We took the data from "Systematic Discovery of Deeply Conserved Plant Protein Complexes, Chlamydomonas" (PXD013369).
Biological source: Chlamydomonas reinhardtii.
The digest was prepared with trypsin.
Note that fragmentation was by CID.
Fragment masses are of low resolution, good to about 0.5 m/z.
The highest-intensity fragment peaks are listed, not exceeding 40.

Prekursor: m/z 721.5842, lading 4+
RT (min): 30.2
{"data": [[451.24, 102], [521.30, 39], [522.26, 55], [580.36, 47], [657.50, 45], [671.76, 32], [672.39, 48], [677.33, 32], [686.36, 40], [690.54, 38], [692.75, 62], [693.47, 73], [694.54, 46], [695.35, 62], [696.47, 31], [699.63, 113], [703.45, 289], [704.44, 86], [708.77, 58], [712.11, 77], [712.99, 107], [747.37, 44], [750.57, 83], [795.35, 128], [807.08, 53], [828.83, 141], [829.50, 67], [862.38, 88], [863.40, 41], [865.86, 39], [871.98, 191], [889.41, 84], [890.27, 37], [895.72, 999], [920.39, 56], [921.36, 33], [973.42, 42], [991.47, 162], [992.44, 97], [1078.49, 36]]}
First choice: AQAETGEVKGHYLN[Deamidated]ATAGTC[Carbamidomethyl]EEMMKR
Probability: 40%
Also possible: AQ[Deamidated]AETGEVKGHYLNATAGTC[Carbamidomethyl]EEMMKR (20%)
Positional isomers that this scan does not fully resolve.
Precursor neutral mass: 2882.308 Da
Fragment matches (top candidate):
677.33  y5-NH3
750.57  b14++ or y13++
795.35  y21+++
807.08  y14++
828.83  y22+++
871.98  b17++ or y23+++
895.72  y24+++